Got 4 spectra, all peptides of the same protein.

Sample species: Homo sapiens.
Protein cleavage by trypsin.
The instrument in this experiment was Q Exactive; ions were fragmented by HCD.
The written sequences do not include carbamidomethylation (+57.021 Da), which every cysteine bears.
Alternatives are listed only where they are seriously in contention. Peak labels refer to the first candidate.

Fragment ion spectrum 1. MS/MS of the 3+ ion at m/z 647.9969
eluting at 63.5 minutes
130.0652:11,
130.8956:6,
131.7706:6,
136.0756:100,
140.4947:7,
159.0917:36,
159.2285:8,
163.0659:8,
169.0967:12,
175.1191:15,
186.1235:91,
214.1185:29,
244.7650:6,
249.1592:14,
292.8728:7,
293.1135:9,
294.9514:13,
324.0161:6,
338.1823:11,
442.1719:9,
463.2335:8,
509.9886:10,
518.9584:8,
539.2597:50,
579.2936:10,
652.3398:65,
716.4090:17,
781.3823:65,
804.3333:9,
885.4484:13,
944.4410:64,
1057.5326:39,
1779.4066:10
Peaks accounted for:
175.1191  y(1)
338.1823  y(2)
539.2597  y(4)
652.3398  y(5)
781.3823  y(6)
944.4410  y(7)
1057.5326  y(8)
214.1185  b(2)
885.4484  b(8)
186.1235  a(2)
293.1135  int. YE
136.0756  Y immonium
159.0917  W immonium
Proposed sequence: NVLEGSWVLYELSNYR
Estimated probability: 99%
Other possibilities: nothing close

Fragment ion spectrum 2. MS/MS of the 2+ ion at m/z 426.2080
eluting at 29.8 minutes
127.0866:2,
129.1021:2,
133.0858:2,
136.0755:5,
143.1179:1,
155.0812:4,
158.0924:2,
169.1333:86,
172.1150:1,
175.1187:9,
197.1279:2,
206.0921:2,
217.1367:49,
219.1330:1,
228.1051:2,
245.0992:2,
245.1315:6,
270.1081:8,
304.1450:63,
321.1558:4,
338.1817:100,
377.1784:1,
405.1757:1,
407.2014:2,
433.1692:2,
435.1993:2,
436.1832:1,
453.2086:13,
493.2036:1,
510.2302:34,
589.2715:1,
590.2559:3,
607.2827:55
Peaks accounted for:
175.1187  y(1)
338.1817  y(2)
453.2086  y(3)
510.2302  y(4)
607.2827  y(5)
304.1450  y(5)²⁺
245.1315  b(2)
158.0924  y(1)-NH3
321.1558  y(2)-NH3
435.1993  y(3)-H2O
436.1832  y(3)-NH3
493.2036  y(4)-NH3
589.2715  y(5)-H2O
590.2559  y(5)-NH3
217.1367  a(2)
127.0866  int. PG-CO
155.0812  int. PG
270.1081  int. PGD
433.1692  int. PGDY
136.0755  Y immonium
Proposed sequence: LMPGDYR
Estimated probability: 99%
Other possibilities: nothing close

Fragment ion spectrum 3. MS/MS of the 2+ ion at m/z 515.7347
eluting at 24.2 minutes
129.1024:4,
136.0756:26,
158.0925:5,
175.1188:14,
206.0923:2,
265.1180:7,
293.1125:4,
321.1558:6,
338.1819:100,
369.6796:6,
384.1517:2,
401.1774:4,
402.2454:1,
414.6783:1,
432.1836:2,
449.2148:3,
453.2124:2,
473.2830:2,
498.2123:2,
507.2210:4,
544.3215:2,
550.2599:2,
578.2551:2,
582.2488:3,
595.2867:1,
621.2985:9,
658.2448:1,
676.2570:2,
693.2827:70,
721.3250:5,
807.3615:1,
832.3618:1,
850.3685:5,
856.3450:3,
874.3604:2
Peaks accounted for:
175.1188  y(1)
338.1819  y(2)
453.2124  y(3)
582.2488  y(4)
369.6796  y(5)²⁺
293.1125  b(2)
449.2148  b(3)
578.2551  b(4)
693.2827  b(5)
856.3450  b(6)
158.0925  y(1)-NH3
321.1558  y(2)-NH3
721.3250  y(5)-NH3
850.3685  y(6)-NH3
432.1836  b(3)-NH3
676.2570  b(5)-NH3
265.1180  a(2)
550.2599  a(4)
507.2210  p-NH3²⁺
401.1774  int. RED
136.0756  Y immonium
Proposed sequence: YEREDYR
Estimated probability: 99%
Other possibilities: nothing close

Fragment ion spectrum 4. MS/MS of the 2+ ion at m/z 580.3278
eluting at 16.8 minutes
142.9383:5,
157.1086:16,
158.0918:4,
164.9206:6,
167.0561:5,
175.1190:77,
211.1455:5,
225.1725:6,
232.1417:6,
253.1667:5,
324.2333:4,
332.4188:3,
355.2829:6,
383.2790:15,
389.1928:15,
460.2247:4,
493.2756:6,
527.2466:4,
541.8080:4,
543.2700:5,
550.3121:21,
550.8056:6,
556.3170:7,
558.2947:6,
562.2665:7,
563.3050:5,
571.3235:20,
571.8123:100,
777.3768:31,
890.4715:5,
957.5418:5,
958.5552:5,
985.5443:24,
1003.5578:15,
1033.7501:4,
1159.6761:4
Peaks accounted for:
175.1190  y(1)
543.2700  y(5)
777.3768  y(7)
389.1928  y(7)²⁺
890.4715  y(8)
1003.5578  y(9)
383.2790  b(3)
985.5443  b(9)
493.2756  b(9)²⁺
157.1086  y(1)-H2O
158.0918  y(1)-NH3
253.1667  b(2)-NH3
355.2829  a(3)
571.3235  p-H2O²⁺
571.8123  p-NH3²⁺
211.1455  int. IP
324.2333  int. LIP
Proposed sequence: RLIPHSGSHR
Estimated probability: 99%
Other possibilities: nothing close

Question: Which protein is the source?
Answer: Gamma-crystallin D (CRYGD, P07320).

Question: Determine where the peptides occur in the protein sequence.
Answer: RLIPHSGSHR (80-89), YEREDYR (93-99), NVLEGSWVLYELSNYR (125-140), LMPGDYR (146-152).

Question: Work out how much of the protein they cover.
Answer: covered=40; length=174 residues; coverage=23%